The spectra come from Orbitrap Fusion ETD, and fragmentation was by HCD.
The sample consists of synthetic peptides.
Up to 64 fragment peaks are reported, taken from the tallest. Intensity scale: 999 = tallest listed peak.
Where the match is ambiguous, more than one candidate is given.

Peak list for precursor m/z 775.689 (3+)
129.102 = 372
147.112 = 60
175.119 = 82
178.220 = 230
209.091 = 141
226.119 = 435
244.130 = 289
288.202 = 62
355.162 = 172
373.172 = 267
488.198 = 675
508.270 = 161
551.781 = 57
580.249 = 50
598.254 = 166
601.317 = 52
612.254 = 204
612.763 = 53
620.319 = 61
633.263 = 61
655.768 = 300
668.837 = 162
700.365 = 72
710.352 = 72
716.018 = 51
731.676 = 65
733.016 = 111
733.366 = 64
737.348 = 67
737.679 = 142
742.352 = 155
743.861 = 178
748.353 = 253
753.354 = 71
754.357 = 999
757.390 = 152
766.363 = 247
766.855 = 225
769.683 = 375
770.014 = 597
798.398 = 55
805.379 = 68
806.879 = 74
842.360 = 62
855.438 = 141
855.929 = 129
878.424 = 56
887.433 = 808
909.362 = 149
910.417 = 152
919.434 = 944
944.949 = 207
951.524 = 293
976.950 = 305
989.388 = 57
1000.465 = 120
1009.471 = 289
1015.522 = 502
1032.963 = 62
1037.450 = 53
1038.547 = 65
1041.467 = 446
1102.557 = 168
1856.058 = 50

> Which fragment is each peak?
| m/z | ion |
|---|---|
| 175.119 | y1 |
| 288.202 | y2 |
| 805.379 | y7 |
| 1015.522 | y9 |
| 508.270 | y9++ |
| 1102.557 | y10 |
| 551.781 | y10++ |
| 620.319 | y11++ |
| 668.837 | y12++ |
| 742.352 | y13++ |
| 806.879 | y14++ |
| 919.434 | y16++ |
| 976.950 | y17++ |
| 1041.467 | y18++ |
| 737.348 | y19+++ |
| 244.130 | b2 |
| 373.172 | b3 |
| 488.198 | b4 |
| 842.360 | b7 |
| 989.388 | b8 |
| 612.254 | b10++ |
| 655.768 | b11++ |
| 951.524 | y9-CH4SO |
| 1038.547 | y10-CH4SO |
| 710.352 | y13-CH4SO++ |
| 887.433 | y16-CH4SO++ |
| 910.417 | y16-H2O++ |
| 944.949 | y17-CH4SO++ |
| 1009.471 | y18-CH4SO++ |
| 1032.963 | y18-NH3++ |
| 226.119 | b2-H2O |
| 355.162 | b3-H2O |
| 754.357 | parent-CH4SO+++ |
| 769.683 | parent-H2O+++ |
| 770.014 | parent-NH3+++ |
| 612.763 | b10++ isotope |
| 737.679 | y19+++ isotope |

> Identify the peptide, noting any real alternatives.
1) DKEDPQEM(ox)PHSPLGSM(ox)PEIR (confidence 99%)